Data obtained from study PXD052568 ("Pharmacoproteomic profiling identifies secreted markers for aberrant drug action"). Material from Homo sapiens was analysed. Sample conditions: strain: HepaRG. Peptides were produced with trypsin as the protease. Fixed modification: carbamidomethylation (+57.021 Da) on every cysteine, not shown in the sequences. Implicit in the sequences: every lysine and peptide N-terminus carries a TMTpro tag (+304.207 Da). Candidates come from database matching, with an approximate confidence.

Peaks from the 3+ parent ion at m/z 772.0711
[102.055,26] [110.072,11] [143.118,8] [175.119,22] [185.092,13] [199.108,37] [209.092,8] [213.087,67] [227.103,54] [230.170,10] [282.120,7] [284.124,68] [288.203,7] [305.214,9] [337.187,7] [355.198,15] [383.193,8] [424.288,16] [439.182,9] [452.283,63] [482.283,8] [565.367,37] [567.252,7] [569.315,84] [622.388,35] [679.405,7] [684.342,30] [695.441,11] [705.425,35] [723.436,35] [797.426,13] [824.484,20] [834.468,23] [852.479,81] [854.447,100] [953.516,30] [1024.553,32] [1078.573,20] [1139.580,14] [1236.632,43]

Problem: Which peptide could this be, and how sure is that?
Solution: FLGTEPEPDAVGLDSGHIR [confident, 99%]

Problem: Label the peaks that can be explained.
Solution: E immonium 102.055 | H immonium 110.072 | y1 175.119 | internal-PD-CO 185.092 | internal-EP-CO 199.108 | internal-EP-H2O 209.092 | internal-PD 213.087 | internal-EP 227.103 | internal-SGH 282.120 | internal-PDA 284.124 | y2 288.203 | cleaved tag 305.214 | internal-PDAV 383.193 | a1 424.288 | internal-PEPD 439.182 | b1 452.283 | y4 482.283 | b2 565.367 | y5 569.315 | b3 622.388 | y6 684.342 | a4 695.441 | b4-H2O 705.425 | b4 723.436 | y7 797.426 | a5 824.484 | b5-H2O 834.468 | b5 852.479 | y8 854.447 | y9 953.516 | y10 1024.553 | b7 1078.573 | y11 1139.580 | y12 1236.632